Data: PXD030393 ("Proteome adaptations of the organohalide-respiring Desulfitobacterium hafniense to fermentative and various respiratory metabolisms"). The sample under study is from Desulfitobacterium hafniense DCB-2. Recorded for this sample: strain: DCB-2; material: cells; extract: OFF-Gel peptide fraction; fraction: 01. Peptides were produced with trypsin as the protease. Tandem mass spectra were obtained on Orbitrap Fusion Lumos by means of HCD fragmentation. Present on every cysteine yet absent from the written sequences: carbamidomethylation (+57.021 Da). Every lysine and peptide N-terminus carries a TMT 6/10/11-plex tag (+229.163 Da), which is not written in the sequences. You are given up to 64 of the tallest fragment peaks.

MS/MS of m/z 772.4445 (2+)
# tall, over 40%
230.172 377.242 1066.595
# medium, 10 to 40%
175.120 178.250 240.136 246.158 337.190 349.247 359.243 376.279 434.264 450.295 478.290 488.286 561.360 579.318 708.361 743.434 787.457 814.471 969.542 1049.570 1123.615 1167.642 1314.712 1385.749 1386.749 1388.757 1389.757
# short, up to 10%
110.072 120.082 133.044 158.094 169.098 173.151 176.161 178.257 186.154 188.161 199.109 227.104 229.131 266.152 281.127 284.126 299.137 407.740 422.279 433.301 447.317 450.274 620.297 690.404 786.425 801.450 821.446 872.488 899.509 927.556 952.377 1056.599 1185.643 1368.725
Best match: FTPPAAIEEIAR
How sure: 99%
Next best: none in contention
Modified residues: only the fixed ones
Chemical formula: C68[13C]4H115N16[15N]O20
Calculated monoisotopic mass: 1542.8609 Da
Matched intensity: 63%
Cleavages seen: 11 of 11
Protein's organism: Desulfitobacterium hafniense
Precursor neutral mass: 1542.874 Da
Residues the ladder does not order: none
Labelled peaks: y1 = 175.120, y2 = 246.158, y3 = 359.243, y4 = 488.286, y7 = 801.450, y8 = 872.488, y9 = 969.542, y10 = 1066.595, y11 = 1167.642, b1 = 377.242, b2 = 478.290, b5 = 743.434, b6 = 814.471, b7 = 927.556, b8 = 1056.599, b9 = 1185.643, y1-NH3 = 158.094, y2-NH3 = 229.131, y10-NH3 = 1049.570, a1 = 349.247, a2 = 450.295, internal-PA = 169.098, internal-TP = 199.109, internal-PAA = 240.136, internal-PPA = 266.152, internal-PPAA = 337.190, internal-PPAAI = 450.274, internal-PPAAIE = 579.318, F immonium = 120.082, intact tag = 230.172